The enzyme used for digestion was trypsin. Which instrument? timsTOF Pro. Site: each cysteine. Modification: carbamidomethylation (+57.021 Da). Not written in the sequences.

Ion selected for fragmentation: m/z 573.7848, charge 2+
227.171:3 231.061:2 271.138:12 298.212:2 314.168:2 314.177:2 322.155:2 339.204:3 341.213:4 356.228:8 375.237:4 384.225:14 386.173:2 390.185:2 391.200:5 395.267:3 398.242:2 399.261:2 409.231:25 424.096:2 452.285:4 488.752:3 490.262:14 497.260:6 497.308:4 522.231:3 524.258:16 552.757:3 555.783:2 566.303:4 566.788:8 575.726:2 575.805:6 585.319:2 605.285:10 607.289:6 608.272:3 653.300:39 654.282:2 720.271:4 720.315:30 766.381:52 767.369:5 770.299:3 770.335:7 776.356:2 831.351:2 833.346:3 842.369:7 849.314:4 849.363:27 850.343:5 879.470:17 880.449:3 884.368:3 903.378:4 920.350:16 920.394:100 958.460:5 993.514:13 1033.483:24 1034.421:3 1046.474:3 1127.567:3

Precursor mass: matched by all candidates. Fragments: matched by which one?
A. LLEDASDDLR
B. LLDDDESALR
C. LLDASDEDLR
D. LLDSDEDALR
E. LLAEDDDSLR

E.

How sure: almost certain, 99%
Peak identities: 920.394 (y8), 720.315 (y6), 849.363 (y7), 1033.483 (y9), 490.262 (y4), 605.285 (y5), 375.237 (y3), 903.378 (y8-17), 227.171 (b2), 831.351 (y7-18), 298.212 (b3)